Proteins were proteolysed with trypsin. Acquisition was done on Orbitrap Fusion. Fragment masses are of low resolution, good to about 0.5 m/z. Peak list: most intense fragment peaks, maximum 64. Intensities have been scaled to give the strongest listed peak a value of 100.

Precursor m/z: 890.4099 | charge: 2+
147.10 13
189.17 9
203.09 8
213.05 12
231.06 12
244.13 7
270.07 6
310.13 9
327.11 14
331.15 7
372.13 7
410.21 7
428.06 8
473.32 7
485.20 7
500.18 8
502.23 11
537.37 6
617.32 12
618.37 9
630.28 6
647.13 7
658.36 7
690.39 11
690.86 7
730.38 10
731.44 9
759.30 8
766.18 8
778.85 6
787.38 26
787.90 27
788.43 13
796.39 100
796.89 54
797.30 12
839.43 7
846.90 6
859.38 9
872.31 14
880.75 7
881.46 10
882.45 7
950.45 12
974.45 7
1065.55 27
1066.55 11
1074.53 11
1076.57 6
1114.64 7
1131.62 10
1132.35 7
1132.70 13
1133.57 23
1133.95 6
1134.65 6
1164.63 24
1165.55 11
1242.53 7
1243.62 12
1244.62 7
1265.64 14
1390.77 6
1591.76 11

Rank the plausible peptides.
STPDNTVDYEGKYYK, probability 0.99

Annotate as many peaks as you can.
147.10 -> y1+ | 310.13 -> y2+ | 473.32 -> y3+ | 658.36 -> y5+ | 787.38 -> y6+ | 950.45 -> y7+ | 1065.55 -> y8+ | 1164.63 -> y9+ | 1265.64 -> y10+ | 690.39 -> y11++ | 1591.76 -> y13+ | 796.39 -> y13++ | 846.90 -> y14++ | 189.17 -> b2+ | 881.46 -> prec-H2O++ | 1066.55 -> y8+ isotope | 1165.55 -> y9+ isotope